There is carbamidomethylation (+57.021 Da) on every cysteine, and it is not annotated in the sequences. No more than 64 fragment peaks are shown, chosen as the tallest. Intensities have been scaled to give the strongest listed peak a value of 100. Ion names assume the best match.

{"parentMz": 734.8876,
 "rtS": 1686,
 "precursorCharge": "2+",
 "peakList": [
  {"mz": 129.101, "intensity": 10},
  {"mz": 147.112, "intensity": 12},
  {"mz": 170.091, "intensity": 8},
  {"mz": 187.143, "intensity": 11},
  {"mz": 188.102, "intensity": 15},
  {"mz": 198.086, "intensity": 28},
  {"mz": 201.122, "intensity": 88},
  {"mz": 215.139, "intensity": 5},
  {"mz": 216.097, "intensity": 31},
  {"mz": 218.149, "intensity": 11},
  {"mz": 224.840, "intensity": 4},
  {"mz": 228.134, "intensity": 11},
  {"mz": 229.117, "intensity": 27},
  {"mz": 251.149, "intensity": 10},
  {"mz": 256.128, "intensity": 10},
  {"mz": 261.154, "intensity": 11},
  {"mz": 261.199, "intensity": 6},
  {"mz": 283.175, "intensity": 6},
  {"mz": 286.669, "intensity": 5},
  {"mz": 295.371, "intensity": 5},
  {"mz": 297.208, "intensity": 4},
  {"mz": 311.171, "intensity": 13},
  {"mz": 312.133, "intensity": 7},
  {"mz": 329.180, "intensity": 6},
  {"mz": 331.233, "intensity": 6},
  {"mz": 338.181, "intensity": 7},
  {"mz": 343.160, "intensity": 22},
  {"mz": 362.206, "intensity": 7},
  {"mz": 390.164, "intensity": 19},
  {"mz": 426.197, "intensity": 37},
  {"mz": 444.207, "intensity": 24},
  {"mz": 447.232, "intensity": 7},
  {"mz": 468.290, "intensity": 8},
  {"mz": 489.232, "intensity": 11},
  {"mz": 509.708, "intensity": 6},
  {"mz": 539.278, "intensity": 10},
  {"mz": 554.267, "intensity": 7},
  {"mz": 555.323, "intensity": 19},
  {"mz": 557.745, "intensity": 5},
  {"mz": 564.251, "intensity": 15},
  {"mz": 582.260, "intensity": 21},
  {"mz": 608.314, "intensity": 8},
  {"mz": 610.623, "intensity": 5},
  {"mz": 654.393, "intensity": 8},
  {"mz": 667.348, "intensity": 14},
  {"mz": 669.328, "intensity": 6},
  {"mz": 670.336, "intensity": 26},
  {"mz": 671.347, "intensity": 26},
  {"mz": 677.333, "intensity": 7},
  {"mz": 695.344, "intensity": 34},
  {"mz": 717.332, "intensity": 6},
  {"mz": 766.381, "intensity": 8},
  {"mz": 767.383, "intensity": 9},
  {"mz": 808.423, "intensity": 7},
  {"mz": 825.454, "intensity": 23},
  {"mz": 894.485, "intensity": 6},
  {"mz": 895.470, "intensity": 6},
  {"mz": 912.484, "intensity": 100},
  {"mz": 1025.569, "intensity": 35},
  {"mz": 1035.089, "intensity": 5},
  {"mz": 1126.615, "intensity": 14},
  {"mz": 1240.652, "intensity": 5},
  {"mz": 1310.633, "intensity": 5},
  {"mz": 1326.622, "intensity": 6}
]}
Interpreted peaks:
mz,ion
147.112,y1
218.149,y2
331.233,y3
468.290,y4
555.323,y5
654.393,y6
825.454,y8
912.484,y9
1025.569,y10
1126.615,y11
1240.652,y12
229.117,b2
343.160,b3
444.207,b4
129.101,y1-H2O
808.423,y8-NH3
426.197,b4-H2O
539.278,b5-H2O
201.122,a2
187.143,internal-TI-CO
188.102,internal-NT-CO
198.086,internal-NT-H2O
215.139,internal-TI
216.097,internal-NT
228.134,internal-IN
251.149,internal-HI
311.171,internal-INT-H2O
329.180,internal-INT
338.181,internal-SHI
Leading candidate: DINTISGNVSHIAK
ID confidence: confident
Modified residues: none
Calculated mass: 1467.7682 Da
Share of listed intensity explained: 64%
Backbone bonds with an ion: 11 of 13
Organism: Flavobacterium johnsoniae
Stretches of unproven order: D1-I2, G7-N8

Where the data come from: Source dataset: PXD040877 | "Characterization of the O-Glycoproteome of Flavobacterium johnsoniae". The sample was sourced from Flavobacterium johnsoniae UW101. Sample details: strain: UW101; material: soluble fraction; extract: SDS-PAGE gel bands, trypsin digest. The peptides come from proteins digested with trypsin. Tandem mass spectra were obtained on Orbitrap Fusion Lumos.